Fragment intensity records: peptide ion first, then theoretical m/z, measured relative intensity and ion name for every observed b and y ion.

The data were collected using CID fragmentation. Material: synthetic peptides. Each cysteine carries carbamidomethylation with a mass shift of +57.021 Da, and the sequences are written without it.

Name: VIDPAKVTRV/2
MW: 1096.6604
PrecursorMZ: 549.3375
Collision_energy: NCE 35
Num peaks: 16
213.16 6 b(2)
301.70 3 y(5) 2+
328.19 10 b(3)
337.22 3 y(6) 2+
375.24 8 y(3)
385.75 100 y(7) 2+
443.26 48 y(8) 2+
474.30 15 y(4)
490.80 11 b(9) 2+
496.28 3 b(5)
499.80 43 y(9) 2+
602.40 10 y(5)
673.44 4 y(6)
723.44 2 b(7)
770.49 37 y(7)
885.52 21 y(8)

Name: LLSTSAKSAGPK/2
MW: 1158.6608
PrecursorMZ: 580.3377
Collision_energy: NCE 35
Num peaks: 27
227.18 10 b(2)
244.17 4 y(2)
294.18 1 y(6) 2+
301.19 5 y(3)
314.21 4 b(3)
329.70 2 y(7) 2+
372.22 4 y(4)
373.21 4 y(8) 2+
423.74 10 y(9) 2+
430.25 1 b(9) 2+
458.76 13 b(10) 2+
459.26 18 y(5)
467.25 100 y(10) 2+
502.29 2 b(5)
507.28 2 b(11) 2+
523.80 35 y(11) 2+
573.32 4 b(6)
587.35 8 y(6)
658.39 15 y(7)
701.42 1 b(7)
745.42 24 y(8)
788.45 2 b(8)
846.47 15 y(9)
859.49 4 b(9)
916.51 9 b(10)
933.50 68 y(10)
1013.56 6 b(11)

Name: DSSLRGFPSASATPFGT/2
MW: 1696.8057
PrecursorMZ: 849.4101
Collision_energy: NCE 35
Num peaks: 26
403.18 11 b(4)
421.21 51 y(4)
522.26 14 y(5)
559.28 7 b(5)
593.29 1 y(6)
616.30 2 b(6)
639.31 4 b(13) 2+
680.33 11 y(7)
687.84 2 b(14) 2+
748.38 3 y(15) 2+
751.36 4 y(8)
761.37 18 b(15) 2+
763.37 73 b(7)
789.88 20 b(16) 2+
791.90 2 y(16) 2+
838.39 2 y(9)
860.43 3 b(8)
935.45 56 y(10)
947.46 6 b(9)
1018.50 25 b(10)
1082.52 2 y(11)
1105.53 9 b(11)
1139.54 6 y(12)
1176.56 24 b(12)
1277.61 100 b(13)
1295.64 2 y(13)

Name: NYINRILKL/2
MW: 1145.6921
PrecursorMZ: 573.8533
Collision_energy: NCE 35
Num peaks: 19
260.20 25 y(2)
278.11 16 b(2)
331.17 4 b(5) 2+
373.28 19 y(3)
378.76 4 y(6) 2+
391.20 18 b(3)
435.30 18 y(7) 2+
444.26 7 b(7) 2+
486.36 16 y(4)
505.24 4 b(4)
508.31 84 b(8) 2+
516.83 26 y(8) 2+
642.47 5 y(5)
661.34 7 b(5)
756.51 30 y(6)
774.43 25 b(6)
869.59 44 y(7)
887.51 100 b(7)
1015.60 9 b(8)

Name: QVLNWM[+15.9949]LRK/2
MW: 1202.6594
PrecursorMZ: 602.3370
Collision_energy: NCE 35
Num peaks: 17
228.13 22 b(2)
303.21 17 y(2)
341.22 17 b(3)
375.21 6 y(5) 2+
416.30 22 y(3)
432.23 22 y(6) 2+
455.26 17 b(4)
488.77 50 y(7) 2+
529.28 100 b(8) 2+
538.31 28 y(8) 2+
563.33 50 y(4)
641.34 11 b(5)
749.41 56 y(5)
863.46 72 y(6)
976.54 94 y(7)
1057.56 17 b(8)
1075.61 11 y(8)

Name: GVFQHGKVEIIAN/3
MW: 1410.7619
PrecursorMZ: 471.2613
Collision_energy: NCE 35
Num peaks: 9
204.10 9 y(2)
393.74 1 y(7) 2+
427.24 10 b(8) 2+
491.76 1 b(9) 2+
548.30 14 b(10) 2+
604.84 53 b(11) 2+
626.30 5 b(6)
628.34 10 y(11) 2+
640.36 100 b(12) 2+

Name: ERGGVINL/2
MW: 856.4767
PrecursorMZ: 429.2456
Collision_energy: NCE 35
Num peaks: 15
132.10 14 y(1)
200.60 6 b(4) 2+
246.14 91 y(2)
286.15 6 b(2)
306.68 5 b(6) 2+
343.17 2 b(3)
359.23 22 y(3)
363.70 63 b(7) 2+
364.72 7 y(7) 2+
400.19 3 b(4)
499.26 27 b(5)
572.34 5 y(6)
612.35 100 b(6)
726.39 60 b(7)
728.44 18 y(7)

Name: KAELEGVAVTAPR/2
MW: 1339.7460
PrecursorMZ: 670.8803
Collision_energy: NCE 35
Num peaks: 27
200.14 2 b(2)
272.17 7 y(2)
329.18 7 b(3)
343.21 11 y(3)
442.27 12 b(4)
444.26 25 y(4)
499.78 2 b(10) 2+
506.79 1 y(10) 2+
535.30 3 b(11) 2+
543.32 31 y(5)
571.31 24 b(5)
583.82 1 b(12) 2+
606.83 3 y(12) 2+
614.36 70 y(6)
628.33 7 b(6)
713.43 17 y(7)
727.40 24 b(7)
770.45 100 y(8)
798.44 12 b(8)
897.50 15 b(9)
899.49 67 y(9)
998.55 8 b(10)
1012.58 39 y(10)
1069.59 9 b(11)
1141.62 29 y(11)
1166.64 4 b(12)
1212.66 36 y(12)

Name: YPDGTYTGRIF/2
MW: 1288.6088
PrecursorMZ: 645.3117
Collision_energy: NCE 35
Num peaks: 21
261.12 7 b(2)
279.17 4 y(2)
376.15 10 b(3)
433.17 5 b(4)
435.27 3 y(3)
492.29 26 y(4)
506.23 29 b(9) 2+
515.25 3 y(9) 2+
534.22 9 b(5)
562.77 72 b(10) 2+
563.78 100 y(10) 2+
593.34 37 y(5)
697.28 7 b(6)
756.40 44 y(6)
798.33 3 b(7)
857.45 11 y(7)
914.47 29 y(8)
1011.45 12 b(9)
1029.50 33 y(9)
1124.54 5 b(10)
1126.55 7 y(10)

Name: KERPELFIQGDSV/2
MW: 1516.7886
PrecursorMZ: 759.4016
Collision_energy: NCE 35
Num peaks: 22
258.14 1 b(2)
414.25 11 b(3)
505.23 14 y(5)
507.29 7 b(8) 2+
571.32 26 b(9) 2+
599.83 10 b(10) 2+
618.31 9 y(6)
630.83 2 y(11) 2+
640.34 12 b(5)
657.35 100 b(11) 2+
695.35 4 y(12) 2+
700.86 53 b(12) 2+
753.43 8 b(6)
878.46 4 y(8)
900.49 29 b(7)
1013.58 59 b(8)
1104.56 10 y(10)
1141.64 22 b(9)
1198.66 3 b(10)
1260.66 6 y(11)
1313.68 3 b(11)
1389.70 4 y(12)

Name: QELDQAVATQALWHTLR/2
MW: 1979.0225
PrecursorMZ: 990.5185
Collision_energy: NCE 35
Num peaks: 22
389.25 13 y(3)
486.22 4 b(4)
526.31 48 y(4)
683.88 4 y(12) 2+
712.39 57 y(5)
747.91 48 y(13) 2+
784.38 9 b(7)
805.43 13 y(14) 2+
825.47 26 y(6)
861.97 26 y(15) 2+
896.51 30 y(7)
926.49 13 y(16) 2+
1024.57 26 y(8)
1084.53 4 b(10)
1125.62 48 y(9)
1196.65 100 y(10)
1268.65 9 b(12)
1295.72 35 y(11)
1366.76 17 y(12)
1454.73 4 b(13)
1494.82 13 y(13)
1591.79 4 b(14)

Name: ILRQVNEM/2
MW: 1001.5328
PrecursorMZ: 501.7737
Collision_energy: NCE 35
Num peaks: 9
150.06 4 y(1)
279.10 1 y(2)
362.73 5 b(6) 2+
427.25 100 b(7) 2+
445.23 2 y(7) 2+
492.21 23 y(4)
724.45 1 b(6)
776.37 4 y(6)
853.49 20 b(7)

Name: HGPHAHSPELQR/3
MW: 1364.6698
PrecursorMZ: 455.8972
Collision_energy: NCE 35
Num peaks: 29
175.12 5 y(1)
195.09 19 b(2)
208.63 3 y(3) 2+
215.10 2 b(4) 2+
250.62 2 b(5) 2+
303.18 2 y(2)
319.15 45 b(6) 2+
321.68 47 y(5) 2+
362.67 100 b(7) 2+
365.20 20 y(6) 2+
411.19 6 b(8) 2+
416.26 15 y(3)
429.20 17 b(4)
433.73 34 y(7) 2+
469.25 6 y(8) 2+
475.71 10 b(9) 2+
500.24 24 b(5)
532.26 5 b(10) 2+
537.78 4 y(9) 2+
545.30 11 y(4)
586.30 47 y(10) 2+
596.29 10 b(11) 2+
614.81 46 y(11) 2+
637.30 13 b(6)
642.36 100 y(5)
724.33 13 b(7)
729.39 46 y(6)
866.45 3 y(7)
937.48 1 y(8)

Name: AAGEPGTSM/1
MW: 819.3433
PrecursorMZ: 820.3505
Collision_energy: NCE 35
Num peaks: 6
483.22 1 b(6)
492.21 100 y(5)
584.27 12 b(7)
621.25 1 y(6)
671.30 13 b(8)
678.28 3 y(7)